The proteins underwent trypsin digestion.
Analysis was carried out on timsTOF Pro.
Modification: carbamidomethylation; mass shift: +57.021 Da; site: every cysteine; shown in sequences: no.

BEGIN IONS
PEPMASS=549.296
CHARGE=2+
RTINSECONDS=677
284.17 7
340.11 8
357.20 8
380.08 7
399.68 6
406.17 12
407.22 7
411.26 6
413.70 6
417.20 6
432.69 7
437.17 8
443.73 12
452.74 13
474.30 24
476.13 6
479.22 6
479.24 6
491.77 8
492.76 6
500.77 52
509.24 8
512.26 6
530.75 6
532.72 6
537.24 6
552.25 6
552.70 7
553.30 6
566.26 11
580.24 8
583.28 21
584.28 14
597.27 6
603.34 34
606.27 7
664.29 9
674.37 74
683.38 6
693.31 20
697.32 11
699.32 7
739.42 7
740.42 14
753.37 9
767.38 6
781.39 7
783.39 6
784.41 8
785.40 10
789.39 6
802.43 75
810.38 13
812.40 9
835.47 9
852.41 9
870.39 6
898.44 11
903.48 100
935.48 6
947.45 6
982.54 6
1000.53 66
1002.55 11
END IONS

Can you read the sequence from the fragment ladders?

The neutral mass is 1096.577 Da for the 2+ precursor at m/z 549.296.

y series, reading in from the C-terminus, initial value water plus a proton (19.018):
y ion 474.30: +455.28 = a stretch of undetermined residues
y ion 603.34: +129.04 = E
y ion 674.37: +71.03 = A
y ion 802.43: +128.06 = Q
y ion 903.48: +101.05 = T
y ion 1000.53: +97.05 = P
Remainder from the last y ion to MH+: 97.05 = P

Result: PPTQAE<gap 455.28>, incomplete where a mass is shown.

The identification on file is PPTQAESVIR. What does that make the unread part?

SVIR weighs 455.286, for the gap of 455.28.
Whole peptide: calculated 1096.588 Da, measured 1096.577.

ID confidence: 99%
Annotated peaks: 474.30 = y4; 603.34 = y5; 674.37 = y6; 802.43 = y7; 903.48 = y8; 1000.53 = y9; 500.77 = y9++; 810.38 = b8; 784.41 = y7-H2O; 785.40 = y7-NH3; 443.73 = y8-NH3++; 982.54 = y9-H2O; 491.77 = y9-H2O++; 693.31 = b7-H2O